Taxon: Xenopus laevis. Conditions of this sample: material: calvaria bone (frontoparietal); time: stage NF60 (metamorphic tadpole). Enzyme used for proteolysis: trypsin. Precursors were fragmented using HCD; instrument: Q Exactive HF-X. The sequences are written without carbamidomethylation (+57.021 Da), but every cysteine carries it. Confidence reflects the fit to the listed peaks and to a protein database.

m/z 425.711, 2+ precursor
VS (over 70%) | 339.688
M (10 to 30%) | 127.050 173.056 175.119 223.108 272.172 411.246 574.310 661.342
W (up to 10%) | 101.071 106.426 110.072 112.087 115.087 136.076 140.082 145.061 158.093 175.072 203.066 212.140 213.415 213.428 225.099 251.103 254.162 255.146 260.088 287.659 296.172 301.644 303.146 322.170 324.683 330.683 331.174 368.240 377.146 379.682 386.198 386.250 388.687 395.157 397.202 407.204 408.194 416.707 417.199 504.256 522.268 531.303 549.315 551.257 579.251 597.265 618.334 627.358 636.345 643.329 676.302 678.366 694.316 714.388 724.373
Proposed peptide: GDSYRPR 98%
Modified residues: none
Explained intensity: 75%
Backbone bonds with an ion: 5 of 6
From protein: Uncharacterized protein (XELAEV_18005801mg, A0A974DXY8)
Residues: 64-70
Protein's organism: Xenopus laevis
Precursor neutral mass: 849.407 Da
Order taken from the database: Y4-R5
Matched peaks: y5++ = 339.688, y2 = 272.172, y3-NH3 = 411.246, y5-NH3 = 661.342, y4-NH3 = 574.310, y1 = 175.119, int SY-CO = 223.108, b2 = 173.056, Y immonium = 136.076, a2 = 145.061, y2-NH3 = 255.146, R-NH3 immonium = 112.087, y5-NH3++ = 331.174, parent-H2O++ = 416.707, b5 = 579.251, y6-NH3++ = 388.687, y6++ = 397.202, b3 = 260.088, y4-NH3++ = 287.659, y4++ = 296.172, int DS-CO = 175.072, int SYR = 407.204, y5-H2O++ = 330.683, int SY = 251.103, y2-H2O = 254.162, b6 = 676.302, parent-NH3++ = 417.199, int DS = 203.066, y1-NH3 = 158.093, a5 = 551.257, y5 = 678.366, int SYRP = 504.256